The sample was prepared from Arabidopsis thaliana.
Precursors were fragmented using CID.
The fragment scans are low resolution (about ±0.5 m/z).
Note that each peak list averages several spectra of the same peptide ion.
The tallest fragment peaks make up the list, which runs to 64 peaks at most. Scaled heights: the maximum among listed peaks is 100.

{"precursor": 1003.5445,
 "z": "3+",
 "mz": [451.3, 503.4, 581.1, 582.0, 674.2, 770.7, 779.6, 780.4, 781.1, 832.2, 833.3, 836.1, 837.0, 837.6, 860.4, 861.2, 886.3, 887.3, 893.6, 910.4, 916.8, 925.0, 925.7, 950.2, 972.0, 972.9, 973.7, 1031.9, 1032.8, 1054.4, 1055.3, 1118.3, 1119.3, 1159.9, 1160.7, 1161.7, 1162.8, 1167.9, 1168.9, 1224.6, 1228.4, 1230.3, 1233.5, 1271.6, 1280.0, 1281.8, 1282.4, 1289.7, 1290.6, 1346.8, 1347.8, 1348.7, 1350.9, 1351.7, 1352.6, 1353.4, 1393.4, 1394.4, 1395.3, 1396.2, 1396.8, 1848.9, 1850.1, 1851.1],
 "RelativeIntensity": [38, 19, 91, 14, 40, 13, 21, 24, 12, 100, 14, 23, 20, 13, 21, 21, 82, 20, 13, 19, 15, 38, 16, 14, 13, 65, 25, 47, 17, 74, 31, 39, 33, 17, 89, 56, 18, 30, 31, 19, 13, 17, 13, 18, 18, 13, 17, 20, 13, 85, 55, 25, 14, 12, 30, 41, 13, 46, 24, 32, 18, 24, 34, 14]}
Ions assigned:
- 451.3: y1
- 581.1: y8^2
- 832.2: y12^2
- 860.4: b12^2
- 893.6: y5
- 925.0: b13^2
- 1160.7: y8
- 1161.7: y8 13C
- 1230.3: b19^2 or y19-H2O^2
- 1233.5: b8
- 1280.0: b20^2
- 1289.7: y9
- 1290.6: y9 13C
- 1346.8: b9
- 1347.8: b9 13C
- 1848.9: b13
- 1850.1: b13 13C
Interpretation: (itraq8)-INAWNSDQLPIYEPGLDDIVK(itraq8)
Est. probability: 90%
Mods: an iTRAQ 8-plex tag on the N-terminus and an iTRAQ 8-plex tag on K21; Calculated mass: 3007.6116 Da; Cleavages seen: 6 of 20